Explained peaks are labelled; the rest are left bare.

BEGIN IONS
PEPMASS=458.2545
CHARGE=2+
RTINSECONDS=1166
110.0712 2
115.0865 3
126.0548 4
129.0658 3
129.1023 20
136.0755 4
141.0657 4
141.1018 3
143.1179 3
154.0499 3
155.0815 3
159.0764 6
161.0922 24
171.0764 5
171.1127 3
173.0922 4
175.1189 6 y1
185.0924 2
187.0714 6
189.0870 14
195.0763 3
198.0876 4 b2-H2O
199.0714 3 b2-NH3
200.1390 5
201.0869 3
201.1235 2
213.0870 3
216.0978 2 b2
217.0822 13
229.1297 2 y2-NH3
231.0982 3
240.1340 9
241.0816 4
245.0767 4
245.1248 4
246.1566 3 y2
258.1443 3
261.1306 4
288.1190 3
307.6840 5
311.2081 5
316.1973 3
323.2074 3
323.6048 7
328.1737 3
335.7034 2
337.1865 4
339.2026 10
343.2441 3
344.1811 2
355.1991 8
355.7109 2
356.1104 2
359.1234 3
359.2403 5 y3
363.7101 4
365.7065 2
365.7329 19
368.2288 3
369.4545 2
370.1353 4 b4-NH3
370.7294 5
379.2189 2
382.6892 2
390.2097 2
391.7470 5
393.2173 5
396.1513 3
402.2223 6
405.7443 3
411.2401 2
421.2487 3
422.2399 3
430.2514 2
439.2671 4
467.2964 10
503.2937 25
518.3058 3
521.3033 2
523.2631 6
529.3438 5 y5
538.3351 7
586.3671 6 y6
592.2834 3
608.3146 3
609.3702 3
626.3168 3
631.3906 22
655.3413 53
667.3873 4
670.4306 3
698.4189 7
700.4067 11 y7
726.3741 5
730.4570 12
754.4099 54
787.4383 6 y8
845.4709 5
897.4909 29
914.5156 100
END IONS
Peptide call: QSNGAVIAR
Est. probability: 90%
PTMs: none | Chemical formula: C37H66N14O13 | Theoretical neutral mass: 914.4934 Da | Mass error: +1.2 ppm | Explained intensity: 8% | Cleavages seen: 7 of 8 | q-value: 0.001 | Species: Homo sapiens

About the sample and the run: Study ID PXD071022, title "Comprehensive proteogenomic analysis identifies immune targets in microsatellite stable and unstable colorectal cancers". The sample was obtained from Homo sapiens. Experimental condition: material: primary tumor tissue (colon); clinical group: colorectal adenocarcinoma; extract: HLA class I peptides (W6/32 immunoprecipitation). Keep in mind that nobody digested this sample with a protease before measuring it. Acquired on Orbitrap Ascend.